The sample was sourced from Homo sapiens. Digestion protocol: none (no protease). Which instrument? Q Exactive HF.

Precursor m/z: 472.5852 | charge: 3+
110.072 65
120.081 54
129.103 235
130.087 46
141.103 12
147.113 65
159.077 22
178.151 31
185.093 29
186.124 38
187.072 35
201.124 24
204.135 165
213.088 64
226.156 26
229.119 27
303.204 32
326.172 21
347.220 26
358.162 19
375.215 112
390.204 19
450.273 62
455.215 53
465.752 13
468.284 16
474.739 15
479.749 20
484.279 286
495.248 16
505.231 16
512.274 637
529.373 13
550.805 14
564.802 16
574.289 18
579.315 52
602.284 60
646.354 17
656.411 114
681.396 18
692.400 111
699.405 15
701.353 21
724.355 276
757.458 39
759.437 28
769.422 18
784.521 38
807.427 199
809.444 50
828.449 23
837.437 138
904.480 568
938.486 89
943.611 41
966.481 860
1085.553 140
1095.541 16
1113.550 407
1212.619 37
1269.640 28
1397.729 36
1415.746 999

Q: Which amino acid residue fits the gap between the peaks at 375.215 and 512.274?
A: It works out to 137.059, which fits histidine (H) (residue mass 137.059).

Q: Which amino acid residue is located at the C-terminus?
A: K, that is, lysine.

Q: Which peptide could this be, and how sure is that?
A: RAFHPDLEFVGK
Probability correct: 0.99

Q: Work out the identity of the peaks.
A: 147.113 y1+, 204.135 y2+, 303.204 y3+, 450.273 y4+, 579.315 y5+, 692.400 y6+, 807.427 y7+, 904.480 y8+, 375.215 b3+, 512.274 b4+, 724.355 b6+, 837.437 b7+, 966.481 b8+, 1113.550 b9+, 1212.619 b10+, 1269.640 b11+, 129.103 y1-H2O+, 130.087 y1-NH3+, 186.124 y2-H2O+, 495.248 b4-NH3+, 474.739 b8-H2O++, 1095.541 b9-H2O+, 347.220 a3+, 484.279 a4+, 809.444 a7+, 938.486 a8+, 1085.553 a9+, 1415.746 prec+, 185.093 internal PD-CO, 201.124 internal DL-CO, 213.088 internal PD, 229.119 internal DL, 326.172 internal PDL, 358.162 internal DLE, 390.204 internal LEF, 455.215 internal PDLE, 505.231 internal DLEF, 602.284 internal PDLEF, 701.353 internal PDLEFV, 110.072 imm(H), 120.081 imm(F)

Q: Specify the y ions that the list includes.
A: y1, y2, y3, y4, y5, y6, y7 and y8.